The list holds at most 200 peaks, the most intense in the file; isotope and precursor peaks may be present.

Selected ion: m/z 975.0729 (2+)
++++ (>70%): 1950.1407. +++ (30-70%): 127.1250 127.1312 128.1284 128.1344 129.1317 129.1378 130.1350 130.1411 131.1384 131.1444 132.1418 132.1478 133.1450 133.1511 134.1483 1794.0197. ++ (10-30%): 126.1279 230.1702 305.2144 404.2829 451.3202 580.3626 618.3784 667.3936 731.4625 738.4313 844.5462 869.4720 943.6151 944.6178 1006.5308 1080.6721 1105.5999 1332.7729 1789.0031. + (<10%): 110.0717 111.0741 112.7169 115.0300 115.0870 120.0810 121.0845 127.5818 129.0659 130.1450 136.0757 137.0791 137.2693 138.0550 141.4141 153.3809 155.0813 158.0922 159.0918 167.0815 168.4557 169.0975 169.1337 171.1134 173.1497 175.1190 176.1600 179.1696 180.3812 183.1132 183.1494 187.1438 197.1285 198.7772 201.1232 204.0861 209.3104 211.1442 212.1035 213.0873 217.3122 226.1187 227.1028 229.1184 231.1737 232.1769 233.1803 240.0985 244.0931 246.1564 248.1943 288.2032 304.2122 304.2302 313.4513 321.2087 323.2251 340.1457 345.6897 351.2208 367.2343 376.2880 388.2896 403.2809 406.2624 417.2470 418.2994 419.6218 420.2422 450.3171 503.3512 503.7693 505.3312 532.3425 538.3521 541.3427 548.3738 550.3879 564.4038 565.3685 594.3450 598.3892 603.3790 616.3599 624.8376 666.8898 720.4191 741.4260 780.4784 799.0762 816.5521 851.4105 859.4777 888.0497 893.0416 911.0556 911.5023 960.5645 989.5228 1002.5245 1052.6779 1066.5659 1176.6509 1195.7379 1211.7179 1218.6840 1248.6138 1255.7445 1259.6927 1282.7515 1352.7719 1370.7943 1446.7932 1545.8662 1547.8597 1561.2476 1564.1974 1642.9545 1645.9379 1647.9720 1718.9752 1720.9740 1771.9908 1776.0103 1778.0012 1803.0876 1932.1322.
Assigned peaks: y2 +K(tmtpro)E 580.3626, y3 +S 667.3936, y4 +A 738.4313, y5 +M 869.4720, y6 +H 1006.5308, y6++ 503.7693, y7 +V 1105.5999, y8 +L 1218.6840, y10 +DL 1446.7932, y11 +V 1545.8662, b1 +(tmtpro)-V 404.2829, b2 +V 503.3512, b3 +D 618.3784, b4 +L 731.4625, b5 +L 844.5462, b6 +V 943.6151, b7 +H 1080.6721, b8 +M 1211.7179, b9 +A 1282.7515, y4-H2O 720.4191, b11-NH3++ 893.0416, a1 376.2880, a5 816.5521, a7 1052.6779, DL-CO internal 201.1232, DL internal 229.1184, HMA internal 340.1457, Imm-H 110.0717, cleaved tag 305.2144, reporter ion 126.1279, reporter ion 127.1250, reporter ion 127.1312, reporter ion 128.1284, reporter ion 128.1344, reporter ion 129.1317, reporter ion 129.1378, reporter ion 130.1350, reporter ion 130.1411, reporter ion 130.1450, reporter ion 131.1384, reporter ion 131.1444, reporter ion 132.1418, reporter ion 132.1478, reporter ion 133.1450, reporter ion 133.1511, reporter ion 134.1483, Imm-H 13C 111.0741, b6 13C 944.6178
Top hit: (tmtpro)-VVDLLVHMASK(tmtpro)E
Chance of being right: 0.99
Chemical formula: C75[13C]14H151N17[15N]4O24S | Bond coverage: 10 of 11 | From protein: Glyceraldehyde-3-phosphate dehydrogenase (GAPDH, A0A9F2QX93) | Position in protein: 322-333 | Protein's organism: Python bivittatus | Residues whose order the peaks leave open: K11-E12

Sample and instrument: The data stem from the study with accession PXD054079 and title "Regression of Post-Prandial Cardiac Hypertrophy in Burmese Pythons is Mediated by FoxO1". Species sampled: Python bivittatus. Sample conditions: material: heart ventricle tissue; mixed: pooled feeding timepoints (TMT multiplex). Cleavage enzyme: trypsin. The mass spectrometer was Q Exactive HF-X. Note that fragments of known charge are reported as if singly charged.